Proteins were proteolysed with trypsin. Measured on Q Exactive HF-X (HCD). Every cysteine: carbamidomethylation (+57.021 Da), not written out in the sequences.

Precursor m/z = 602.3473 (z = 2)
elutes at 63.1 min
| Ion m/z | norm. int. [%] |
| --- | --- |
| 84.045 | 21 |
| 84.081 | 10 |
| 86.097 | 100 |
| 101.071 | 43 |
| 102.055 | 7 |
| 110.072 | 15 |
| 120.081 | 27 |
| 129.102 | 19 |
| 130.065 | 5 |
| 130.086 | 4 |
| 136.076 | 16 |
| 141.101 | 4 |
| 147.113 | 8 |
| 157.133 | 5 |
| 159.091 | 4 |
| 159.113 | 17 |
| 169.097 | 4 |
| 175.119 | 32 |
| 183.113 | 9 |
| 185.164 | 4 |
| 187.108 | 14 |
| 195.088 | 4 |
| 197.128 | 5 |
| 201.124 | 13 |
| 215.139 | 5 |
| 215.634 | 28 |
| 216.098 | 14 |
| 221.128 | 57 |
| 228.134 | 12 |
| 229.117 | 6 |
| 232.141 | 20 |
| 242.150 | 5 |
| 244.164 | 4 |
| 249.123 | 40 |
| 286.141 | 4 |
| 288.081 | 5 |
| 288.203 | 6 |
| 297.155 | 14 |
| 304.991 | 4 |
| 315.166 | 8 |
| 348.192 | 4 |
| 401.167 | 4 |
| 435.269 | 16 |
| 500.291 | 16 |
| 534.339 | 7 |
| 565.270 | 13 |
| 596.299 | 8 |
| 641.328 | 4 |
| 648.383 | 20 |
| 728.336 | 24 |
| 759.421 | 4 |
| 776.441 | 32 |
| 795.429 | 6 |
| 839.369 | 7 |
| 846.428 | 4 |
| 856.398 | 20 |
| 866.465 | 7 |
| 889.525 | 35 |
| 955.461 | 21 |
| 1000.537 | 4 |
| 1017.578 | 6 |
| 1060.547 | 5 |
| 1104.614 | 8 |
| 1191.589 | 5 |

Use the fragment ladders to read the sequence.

Precursor (2+) at m/z 602.3473: neutral mass 1202.680 Da.

y-ion series, C-terminus onward, starting at 19.018 (water plus a proton):
y1 175.119: +156.101 = R
y2 288.203: +113.084 = L/I
y3 435.269: +147.066 = F
y4 534.339: +99.070 = V
y5 648.383: +114.044 = N
y6 776.441: +128.058 = Q
y7 889.525: +113.084 = L/I
y8 1017.578: +128.053 = Q
y9 1104.614: +87.036 = S
Step from the last y ion to MH+: 99.07 = V

From the N-terminus, the b series, with one proton (1.007) as its origin:
b2 187.108: +186.101 = tentatively S + V, order unknown
b3 315.166: +128.058 = Q

The sequence assigned to this spectrum is VSQLQNVFIR, and its computed mass is 1202.677 Da. These steps cannot tell L from I.

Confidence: very high, 99%
Peaks accounted for: immonium Q-NH3 84.05 | immonium L/I 86.10 | immonium Q 101.07 | immonium F 120.08 | a2 159.11 | b2-H2O 169.10 | y1 175.12 | b2 187.11 | y2 288.20 | b3-H2O 297.16 | b3 315.17 | y3 435.27 | y4 534.34 | y5 648.38 | y6-NH3 759.42 | y6 776.44 | y7 889.53 | y8 1017.58 | y9 1104.61
Looks chimeric with: TFVQYFADGR, 2+, precursor 602.30. Ions: y2 232.14 | b2 249.12 | b3 348.19 | y5 565.27 | y6 728.34 | y7 856.40 | y8 955.46